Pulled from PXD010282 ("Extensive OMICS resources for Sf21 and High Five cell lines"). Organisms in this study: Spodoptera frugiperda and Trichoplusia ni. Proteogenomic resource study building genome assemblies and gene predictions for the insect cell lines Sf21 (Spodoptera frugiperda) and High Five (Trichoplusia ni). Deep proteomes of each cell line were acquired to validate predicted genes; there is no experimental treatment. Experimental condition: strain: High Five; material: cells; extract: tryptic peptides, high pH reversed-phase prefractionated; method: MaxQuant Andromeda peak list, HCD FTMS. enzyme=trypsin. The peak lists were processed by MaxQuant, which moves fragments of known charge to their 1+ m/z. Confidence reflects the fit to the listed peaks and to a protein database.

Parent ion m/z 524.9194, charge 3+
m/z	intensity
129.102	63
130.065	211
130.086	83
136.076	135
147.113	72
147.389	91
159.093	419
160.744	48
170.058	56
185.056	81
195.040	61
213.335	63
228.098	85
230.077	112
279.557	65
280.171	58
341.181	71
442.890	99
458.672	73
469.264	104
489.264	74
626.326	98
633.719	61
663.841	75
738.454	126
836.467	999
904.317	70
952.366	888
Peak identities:
- 147.11: y1
- 489.26: y5
- 626.33: y6
- 836.47: y8
- 469.26: y9++
- 230.08: b2
- 129.10: y1-H2O
- 130.09: y1-NH3
- 136.08: immonium Y
- 159.09: immonium W
Proposed peptide: DNWGYTPLHEAAAK (prob. 90%)
Mods: none
Molecular formula: C71H101N19O22
Calculated mass: 1571.7369 Da
Precursor mass error: -0.3 ppm
Explained intensity: 49%
Bonds covered: 6 of 13
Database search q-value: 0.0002
Precursor neutral mass: 1571.736 Da
Order taken from the database: D1-N2, W3-Y5, P7-L8, E10-A13